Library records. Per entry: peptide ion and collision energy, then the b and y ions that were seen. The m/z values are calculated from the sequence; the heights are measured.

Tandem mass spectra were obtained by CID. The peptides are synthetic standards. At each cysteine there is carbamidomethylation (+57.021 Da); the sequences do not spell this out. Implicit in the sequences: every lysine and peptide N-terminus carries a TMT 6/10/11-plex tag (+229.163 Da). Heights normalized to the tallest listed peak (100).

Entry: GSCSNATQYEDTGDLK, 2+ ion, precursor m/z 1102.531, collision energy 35
1828.786 12 <b15>, 1715.702 73 <b14>, 1670.807 4 <y13>, 1600.675 3 <b13>, 1583.775 5 <y12>, 1543.653 4 <b12>
1469.732 10 <y11>, 1442.606 81 <b11>, 1398.695 16 <y10>, 1327.579 22 <b10>, 1297.647 6 <y9>, 1198.536 16 <b9>
1169.589 27 <y8>, 1035.473 31 <b8>, 1006.525 22 <y7>, 959.439 1 <y15(2+)>, 907.414 19 <b7>, 877.483 25 <y6>
806.366 27 <b6>, 762.456 100 <y5>, 735.329 23 <b5>, 661.408 10 <y4>, 621.286 5 <b4>, 604.387 5 <y3>
534.254 5 <b3>, 489.360 95 <y2>, 376.276 18 <y1>, 374.224 2 <b2>

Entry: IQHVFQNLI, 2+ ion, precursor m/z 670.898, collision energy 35
998.542 5 <y8>, 982.567 5 <b6>, 870.483 1 <y7>, 854.509 9 <b5>, 707.440 13 <b4>, 634.356 3 <y5>
608.372 6 <b3>, 605.351 100 <b8(2+)>, 548.809 39 <b7(2+)>, 491.787 11 <b6(2+)>, 487.287 1 <y4>, 471.313 2 <b2>
427.758 1 <b5(2+)>, 354.224 2 <b4(2+)>, 343.254 4 <b1>

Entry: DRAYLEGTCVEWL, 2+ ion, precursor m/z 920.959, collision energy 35
1523.736 4 <b11>, 1496.720 3 <y12>, 1394.694 3 <b10>, 1269.582 2 <y10>, 1135.594 2 <b8>, 1034.547 2 <b7>
977.525 11 <b6>, 864.392 2 <y7>, 848.483 7 <b5>, 762.372 100 <b11(2+)>, 748.864 10 <y12(2+)>, 735.399 4 <b4>
706.323 2 <y5>, 697.850 18 <b10(2+)>, 648.316 29 <b9(2+)>, 572.335 2 <b3>, 568.301 2 <b8(2+)>, 546.292 2 <y4>
501.298 2 <b2>, 489.266 5 <b6(2+)>, 345.197 5 <b1>, 318.181 2 <y2>